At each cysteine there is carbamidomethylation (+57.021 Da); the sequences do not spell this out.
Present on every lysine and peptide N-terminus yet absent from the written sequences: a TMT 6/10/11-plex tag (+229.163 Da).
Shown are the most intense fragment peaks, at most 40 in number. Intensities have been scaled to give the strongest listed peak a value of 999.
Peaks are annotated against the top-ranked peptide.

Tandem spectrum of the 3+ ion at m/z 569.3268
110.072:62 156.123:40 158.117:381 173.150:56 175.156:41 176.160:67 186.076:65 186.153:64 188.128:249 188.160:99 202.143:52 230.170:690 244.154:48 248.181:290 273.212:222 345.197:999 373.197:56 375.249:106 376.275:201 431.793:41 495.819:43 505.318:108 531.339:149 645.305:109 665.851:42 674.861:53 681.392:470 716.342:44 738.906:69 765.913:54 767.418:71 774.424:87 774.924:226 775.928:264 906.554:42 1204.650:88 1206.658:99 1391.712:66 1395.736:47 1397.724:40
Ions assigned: whole tag = 230.17; y2-H2O 2+ = 244.15; b1 = 345.20; y1 = 376.28; y3 2+ = 431.79; y4 2+ = 495.82; y2 = 505.32; y5 2+ = 531.34; b4 = 645.31; b8 2+ = 665.85; y8 2+ = 681.39; b5 = 716.34
Suggested sequence: N(deam)GNEAQKEK
Confidence: very high
Elemental formula: C64[13C]12H127N16[15N]3O24
Calculated monoisotopic mass: 1704.9615 Da
Precursor mass error: -1.7 ppm
Matched intensity: 49%
Bonds covered: 6 of 8
Organism: Mus musculus
Neutral mass: 1704.959 Da
Order taken from the database: G2-E4

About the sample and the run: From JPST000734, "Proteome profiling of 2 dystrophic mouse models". Sample organism: Mus musculus. Conditions of this sample: strain: C57BL/6 background; material: tibialis anterior muscle; health: mixed: healthy and Duchenne muscular dystrophy models; multiplexed genotypes: wild type, mdx, mdx52 (3 mice each); fraction: IEF fraction 56. The protease used was trypsin. The measurements used Q Exactive as the mass spectrometer and HCD for fragmentation.